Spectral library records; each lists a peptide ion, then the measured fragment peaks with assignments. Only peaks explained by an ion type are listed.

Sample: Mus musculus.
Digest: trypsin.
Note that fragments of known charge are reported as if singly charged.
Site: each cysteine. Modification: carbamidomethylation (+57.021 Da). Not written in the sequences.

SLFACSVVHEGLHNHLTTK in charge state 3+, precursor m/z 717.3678
110.072 : 278 <imm(H)>
120.081 : 836 <imm(F)>
129.102 : 669 <y1-H2O>
130.087 : 288 <y1-NH3>
133.043 : 115 <imm(C(cam))>
147.113 : 493 <y1>
173.129 : 999 <a2>
201.123 : 495 <b2>
348.191 : 106 <b3>
349.208 : 145 <y3>
693.374 : 115 <y12(2+)>
1286.660 : 395 <y11>
1571.835 : 351 <y14>
1731.862 : 657 <y15>
1784.855 : 133 <b16-NH3>
1802.896 : 715 <y16>
1949.966 : 704 <y17>
P(correct): 0.99

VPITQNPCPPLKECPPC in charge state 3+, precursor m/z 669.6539
101.071 : 227 <imm(Q)>
133.043 : 137 <imm(C(cam))>
169.133 : 92 <a2>
197.128 : 146 <b2>
258.090 : 208 <y2-H2O>
276.102 : 447 <y2>
371.231 : 162 <int. LKE>
373.155 : 572 <y3>
436.290 : 105 <int. PPLK>
539.325 : 164 <b5>
554.294 : 104 <int. PITQN>
636.343 : 191 <b6-NH3>
653.362 : 999 <b6>
725.366 : 376 <int. PPLKEC>
750.416 : 359 <b7>
886.388 : 548 <y7-NH3>
910.446 : 175 <b8>
1000.450 : 316 <y8>
1097.511 : 978 <y9>
P(correct): 0.99

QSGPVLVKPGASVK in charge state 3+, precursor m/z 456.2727
101.071 : 138 <a1>
129.102 : 999 <y1-H2O>
130.086 : 126 <y1-NH3>
147.113 : 170 <y1>
198.088 : 38 <b2-H2O>
199.070 : 50 <b2-NH3>
216.098 : 166 <b2>
449.790 : 83 <y9(2+)>
451.229 : 72 <b5-H2O>
452.216 : 65 <b5-NH3>
461.267 : 39 <y5>
540.314 : 67 <y6-H2O>
558.327 : 655 <y6>
564.311 : 144 <b6-H2O>
663.379 : 83 <b7-H2O>
686.421 : 146 <y7>
785.490 : 91 <y8>
898.566 : 55 <y9>
997.645 : 77 <y10>
1094.696 : 118 <y11>
1151.712 : 58 <y12>
P(correct): 0.99